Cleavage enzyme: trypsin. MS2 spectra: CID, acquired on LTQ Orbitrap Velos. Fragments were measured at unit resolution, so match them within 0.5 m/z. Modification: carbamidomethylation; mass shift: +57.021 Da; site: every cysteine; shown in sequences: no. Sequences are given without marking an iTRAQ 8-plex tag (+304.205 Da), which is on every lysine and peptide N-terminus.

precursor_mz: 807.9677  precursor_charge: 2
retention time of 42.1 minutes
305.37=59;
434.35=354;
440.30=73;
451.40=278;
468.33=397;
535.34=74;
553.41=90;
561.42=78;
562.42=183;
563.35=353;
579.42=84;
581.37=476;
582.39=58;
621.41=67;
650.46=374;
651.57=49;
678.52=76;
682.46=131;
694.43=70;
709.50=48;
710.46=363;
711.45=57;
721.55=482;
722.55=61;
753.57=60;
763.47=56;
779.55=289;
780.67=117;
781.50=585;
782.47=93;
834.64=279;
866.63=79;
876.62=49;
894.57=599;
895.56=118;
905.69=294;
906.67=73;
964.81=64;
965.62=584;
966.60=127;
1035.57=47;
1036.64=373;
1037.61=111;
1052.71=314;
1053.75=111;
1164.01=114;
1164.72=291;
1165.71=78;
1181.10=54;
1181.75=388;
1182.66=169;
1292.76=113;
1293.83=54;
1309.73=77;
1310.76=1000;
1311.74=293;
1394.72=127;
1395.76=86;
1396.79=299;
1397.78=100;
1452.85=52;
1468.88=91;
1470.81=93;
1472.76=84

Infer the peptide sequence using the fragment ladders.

The precursor has m/z 807.9677 and charge 2+, which gives a neutral mass of 1613.921 Da.

y series (read from the C-terminus; start 19.018, water plus a proton):
y1 451.40: +432.38 = K(+304.21)
y2 579.42: +128.02 = Q
y3 650.46: +71.04 = A
y4 721.55: +71.09 = A
y5 834.64: +113.09 = L/I
y6 905.69: +71.05 = A
y7 1052.71: +147.02 = F
y8 1181.75: +129.04 = E
Remainder from the last y ion to MH+: 433.18 = E with the terminal +304.21

b ladder from the N-terminus, baseline proton = 1.007:
b1 434.35: +433.34 = E with the terminal +304.21
b2 563.35: +129.00 = E
b3 710.46: +147.11 = F
b4 781.50: +71.04 = A
b5 894.57: +113.07 = L/I
b6 965.62: +71.05 = A
b7 1036.64: +71.02 = A
b8 1164.72: +128.08 = Q
End of the b ladder to MH+ - H2O: 432.20 = K(+304.21)

The matching sequence is EEFALAAQK, which has a calculated mass of 1613.924 Da. Telling L from I takes more than these masses.

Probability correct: 0.99
What each peak is: 434.35: b1, 451.40: y1, 535.34: a2, 561.42: y2-H2O, 562.42: y2-NH3, 563.35: b2, 579.42: y2, 650.46: y3, 651.57: y3 iso1, 682.46: a3, 710.46: b3, 711.45: b3 iso1, 721.55: y4, 722.55: y4 iso1, 753.57: a4, 763.47: b4-H2O, 781.50: b4, 782.47: b4 iso1, 834.64: y5, 866.63: a5, 876.62: b5-H2O, 894.57: b5, 895.56: b5 iso1, 905.69: y6, 906.67: y6 iso1, 965.62: b6, 966.60: b6 iso1, 1036.64: b7, 1037.61: b7 iso1, 1052.71: y7, 1053.75: y7 iso1, 1164.72: b8, 1165.71: b8 iso1, 1181.75: y8, 1182.66: y8 iso1